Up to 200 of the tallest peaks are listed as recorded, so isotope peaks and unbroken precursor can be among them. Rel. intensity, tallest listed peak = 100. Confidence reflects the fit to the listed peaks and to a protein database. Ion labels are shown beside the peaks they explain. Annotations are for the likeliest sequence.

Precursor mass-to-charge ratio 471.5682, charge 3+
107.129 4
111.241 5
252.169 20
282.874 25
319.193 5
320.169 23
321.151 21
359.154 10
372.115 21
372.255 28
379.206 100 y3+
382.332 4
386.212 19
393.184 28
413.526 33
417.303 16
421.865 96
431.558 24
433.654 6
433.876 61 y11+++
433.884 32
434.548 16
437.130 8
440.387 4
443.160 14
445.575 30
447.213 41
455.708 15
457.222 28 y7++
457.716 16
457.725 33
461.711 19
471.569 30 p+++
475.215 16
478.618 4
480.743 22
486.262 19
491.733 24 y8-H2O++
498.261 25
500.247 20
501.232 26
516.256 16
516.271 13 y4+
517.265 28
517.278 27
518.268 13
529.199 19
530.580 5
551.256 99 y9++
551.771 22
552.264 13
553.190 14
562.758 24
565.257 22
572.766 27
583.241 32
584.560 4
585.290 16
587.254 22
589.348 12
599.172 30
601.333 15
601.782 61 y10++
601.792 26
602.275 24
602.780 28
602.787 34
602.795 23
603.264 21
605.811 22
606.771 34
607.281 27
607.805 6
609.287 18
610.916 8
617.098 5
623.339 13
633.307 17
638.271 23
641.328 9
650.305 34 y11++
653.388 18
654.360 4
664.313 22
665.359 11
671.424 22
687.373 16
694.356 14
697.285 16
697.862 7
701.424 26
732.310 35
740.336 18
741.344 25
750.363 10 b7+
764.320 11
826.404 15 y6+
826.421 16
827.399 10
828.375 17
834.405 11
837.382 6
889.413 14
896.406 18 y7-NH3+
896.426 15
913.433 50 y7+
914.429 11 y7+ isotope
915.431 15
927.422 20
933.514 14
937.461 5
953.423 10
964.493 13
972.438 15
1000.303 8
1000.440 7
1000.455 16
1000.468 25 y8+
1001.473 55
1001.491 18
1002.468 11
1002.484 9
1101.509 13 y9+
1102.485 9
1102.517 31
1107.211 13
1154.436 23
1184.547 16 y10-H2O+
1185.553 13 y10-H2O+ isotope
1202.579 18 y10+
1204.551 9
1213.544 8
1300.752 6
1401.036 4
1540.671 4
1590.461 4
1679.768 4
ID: IPTTSSYFHFGR (confidence 99%)
Mods: none; Elemental formula: C66H93N17O18; Theoretical neutral mass: 1411.6884 Da; Explained intensity: 23%; Cleavages seen: 9 of 11; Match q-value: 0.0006; Source protein: FHA domain-containing protein (NEF87_001400, A0ABY6HNN0); Protein positions: 128-139; Neutral mass: 1411.683 Da; Order taken from the database: F10-R12

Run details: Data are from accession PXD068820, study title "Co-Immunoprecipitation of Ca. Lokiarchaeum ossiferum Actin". The sample was prepared from Candidatus Lokiarchaeum ossiferum. Sample details: material: formaldehyde-crosslinked cell lysate; treatment: anti-Lokiactin antibody pull-down; extract: immunoprecipitation, on-bead digest. Protein digestion was performed with trypsin. The experiment used timsTOF HT as its mass spectrometer.